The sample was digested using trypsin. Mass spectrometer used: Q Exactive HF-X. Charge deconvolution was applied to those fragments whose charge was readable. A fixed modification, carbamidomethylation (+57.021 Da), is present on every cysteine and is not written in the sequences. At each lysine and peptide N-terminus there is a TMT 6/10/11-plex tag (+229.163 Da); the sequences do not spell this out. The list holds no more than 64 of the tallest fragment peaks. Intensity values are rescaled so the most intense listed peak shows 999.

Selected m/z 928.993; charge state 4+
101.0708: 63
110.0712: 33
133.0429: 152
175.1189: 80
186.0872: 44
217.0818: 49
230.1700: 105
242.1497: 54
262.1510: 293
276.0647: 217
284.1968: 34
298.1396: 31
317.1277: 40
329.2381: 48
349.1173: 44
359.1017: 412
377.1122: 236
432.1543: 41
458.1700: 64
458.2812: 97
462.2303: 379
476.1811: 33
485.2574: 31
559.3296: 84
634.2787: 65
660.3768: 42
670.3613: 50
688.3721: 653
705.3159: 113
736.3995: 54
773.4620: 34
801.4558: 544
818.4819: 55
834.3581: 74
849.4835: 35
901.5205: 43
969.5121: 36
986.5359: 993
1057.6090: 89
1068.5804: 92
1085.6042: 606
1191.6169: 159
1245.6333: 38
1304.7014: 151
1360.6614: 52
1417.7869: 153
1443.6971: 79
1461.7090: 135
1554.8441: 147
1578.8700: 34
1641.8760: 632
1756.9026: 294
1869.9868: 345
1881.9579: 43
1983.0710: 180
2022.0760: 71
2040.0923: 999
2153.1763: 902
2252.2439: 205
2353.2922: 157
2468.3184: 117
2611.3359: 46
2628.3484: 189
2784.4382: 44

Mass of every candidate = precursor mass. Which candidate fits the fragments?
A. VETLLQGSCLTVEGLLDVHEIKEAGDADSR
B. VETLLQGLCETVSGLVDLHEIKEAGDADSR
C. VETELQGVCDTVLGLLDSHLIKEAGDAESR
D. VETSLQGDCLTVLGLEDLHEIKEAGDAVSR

C, peptide VETELQGVCDTVLGLLDSHLIKEAGDAESR. Matched b and y ions by option: 6 for A, 5 for B, 31 for C and 5 for D.

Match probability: 0.99
Fragment matches:
175.12,y1+
262.15,y2+
462.23,y4+
634.28,y6+
705.32,y7+
834.36,y8+
1191.62,y9+
1304.70,y10+
1417.79,y11+
1554.84,y12+
1641.88,y13+
1756.90,y14+
1869.99,y15+
1983.07,y16+
2040.09,y17+
2153.18,y18+
2252.24,y19+
2353.29,y20+
2468.32,y21+
2628.35,y22+
2784.44,y24+
329.24,b1+
458.28,b2+
559.33,b3+
688.37,b4+
801.46,b5+
986.54,b7+
1085.60,b8+
1245.63,b9+
1360.66,b10+
1461.71,b11+
2022.08,y17-H2O+
2611.34,y22-NH3+
670.36,b4-H2O+
969.51,b7-NH3+
1068.58,b8-NH3+
1443.70,b11-H2O+
660.38,a4+
773.46,a5+
1057.61,a8+
186.09,int(QG)
217.08,int(DT)
242.15,int(LQ)
276.06,int(CD)
284.20,int(LGL)
317.13,int(GVC)
359.10,int(CDT-H2O)
377.11,int(CDT)
432.15,int(GVCD)
476.18,int(VCDT)
101.07,imm Q
110.07,imm H
133.04,imm C(cam)
230.17,tag ion